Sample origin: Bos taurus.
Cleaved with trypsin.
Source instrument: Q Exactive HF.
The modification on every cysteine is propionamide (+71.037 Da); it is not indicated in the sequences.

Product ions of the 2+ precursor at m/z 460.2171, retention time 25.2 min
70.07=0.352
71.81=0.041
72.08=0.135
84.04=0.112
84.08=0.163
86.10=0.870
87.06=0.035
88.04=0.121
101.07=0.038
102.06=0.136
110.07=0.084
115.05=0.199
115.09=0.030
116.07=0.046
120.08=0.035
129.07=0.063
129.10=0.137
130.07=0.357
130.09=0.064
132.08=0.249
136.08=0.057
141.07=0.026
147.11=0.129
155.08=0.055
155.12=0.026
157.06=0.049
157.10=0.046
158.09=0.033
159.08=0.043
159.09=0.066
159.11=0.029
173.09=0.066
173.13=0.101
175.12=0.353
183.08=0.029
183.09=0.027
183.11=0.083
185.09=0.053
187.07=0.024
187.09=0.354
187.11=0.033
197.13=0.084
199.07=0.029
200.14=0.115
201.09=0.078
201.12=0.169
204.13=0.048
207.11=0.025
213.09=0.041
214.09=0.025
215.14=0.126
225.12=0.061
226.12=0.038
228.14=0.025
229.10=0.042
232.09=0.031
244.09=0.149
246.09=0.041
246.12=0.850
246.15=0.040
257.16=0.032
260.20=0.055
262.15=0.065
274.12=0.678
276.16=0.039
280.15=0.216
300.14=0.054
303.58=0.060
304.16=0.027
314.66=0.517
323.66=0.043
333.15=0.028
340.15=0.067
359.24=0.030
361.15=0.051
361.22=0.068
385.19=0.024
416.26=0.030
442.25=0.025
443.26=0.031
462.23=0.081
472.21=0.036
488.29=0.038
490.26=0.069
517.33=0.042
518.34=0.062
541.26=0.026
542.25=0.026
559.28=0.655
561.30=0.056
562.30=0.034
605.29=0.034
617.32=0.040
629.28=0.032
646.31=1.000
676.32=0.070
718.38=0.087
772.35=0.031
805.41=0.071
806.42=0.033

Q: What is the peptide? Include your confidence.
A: SWSPTGER - 99%

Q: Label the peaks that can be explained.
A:
175.12 y1
304.16 y2
462.23 y4
559.28 y5
280.15 y5 2+
646.31 y6
323.66 y6 2+
274.12 b2
361.15 b3
158.09 y1-NH3
542.25 y5-NH3
629.28 y6-NH3
314.66 y6-H2O 2+
246.12 a2
333.15 a3
141.07 int TG-H2O
157.10 int SP-CO
159.08 int TG
185.09 int SP
187.07 int GE
70.07 immonium P
84.04 immonium E-H2O
102.06 immonium E
159.09 immonium W

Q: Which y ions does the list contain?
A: y1, y2, y4, y5 and y6.

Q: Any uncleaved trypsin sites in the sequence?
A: It has none.

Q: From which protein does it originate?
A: CD34 molecule (CD34, A0A3Q1LL53), residues 314 to 321.